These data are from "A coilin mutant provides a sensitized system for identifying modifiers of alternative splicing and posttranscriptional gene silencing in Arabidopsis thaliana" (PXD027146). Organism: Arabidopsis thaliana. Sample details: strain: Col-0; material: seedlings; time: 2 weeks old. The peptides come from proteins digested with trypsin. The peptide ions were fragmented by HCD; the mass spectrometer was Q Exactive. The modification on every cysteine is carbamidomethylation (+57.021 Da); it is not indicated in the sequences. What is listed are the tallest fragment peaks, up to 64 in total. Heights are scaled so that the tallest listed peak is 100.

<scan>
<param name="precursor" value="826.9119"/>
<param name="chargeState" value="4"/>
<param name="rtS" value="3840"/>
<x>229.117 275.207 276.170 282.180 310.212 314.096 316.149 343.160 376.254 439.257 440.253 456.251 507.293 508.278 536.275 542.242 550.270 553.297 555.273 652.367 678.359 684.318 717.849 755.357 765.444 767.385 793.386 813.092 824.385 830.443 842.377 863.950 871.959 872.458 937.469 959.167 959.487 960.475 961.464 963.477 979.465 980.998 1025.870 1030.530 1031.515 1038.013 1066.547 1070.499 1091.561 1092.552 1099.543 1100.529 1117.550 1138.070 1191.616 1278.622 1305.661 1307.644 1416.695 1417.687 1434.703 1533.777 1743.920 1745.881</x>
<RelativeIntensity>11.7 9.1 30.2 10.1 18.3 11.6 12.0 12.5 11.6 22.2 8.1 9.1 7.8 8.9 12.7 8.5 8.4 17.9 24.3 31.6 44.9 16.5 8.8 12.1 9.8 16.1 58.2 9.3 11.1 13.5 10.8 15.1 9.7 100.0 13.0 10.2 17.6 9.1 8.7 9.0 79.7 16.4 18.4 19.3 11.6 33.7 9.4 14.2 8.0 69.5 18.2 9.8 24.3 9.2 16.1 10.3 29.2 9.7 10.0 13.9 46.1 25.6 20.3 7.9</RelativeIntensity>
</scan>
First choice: FKPLAGTDEASLDSEPLVENVLWN(+0.98)GNMTKK (99%)
Chemical formula: C146H230N36O49S
Monoisotopic mass: 3303.6333 Da
Matched intensity: 77%
Cleavages seen: 18 of 29
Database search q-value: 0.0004
Protein: Coilin (COIL, Q8RWK8)
Position in protein: 340-369
Organism: Arabidopsis thaliana
Stretches of unproven order: F1-K2, P3-D8, D13-E15, P16-L17, G25-N26
Ions assigned:
int(LD)	229.117
y2	275.207
b2	276.170
int(PLA)	282.180
int(PLV)	310.212
int(SLD)	316.149
int(VEN)	343.160
y3	376.254
int(EPLV)	439.257
int(PLAGT)	440.253
y4	507.293
b11-H2O 2+	550.270
int(PLVEN)	553.297
int(PLAGTD)	555.273
int(PLVENV)	652.367
y6	678.359
y12 2+	717.849
y13 2+	767.385
y7	793.386
b8	830.443
y15-NH3 2+	863.950
y15 2+	872.458
b9	959.487
y8-H2O	961.464
y8	979.465
b10	1030.530
y18 2+	1038.013
y9	1092.552
b11-H2O	1099.543
b11-NH3	1100.529
b11	1117.550
y20 2+	1138.070
y10	1191.616
y11	1305.661
y12-H2O	1416.695
y12-NH3	1417.687
y12	1434.703
y13	1533.777
y15	1743.920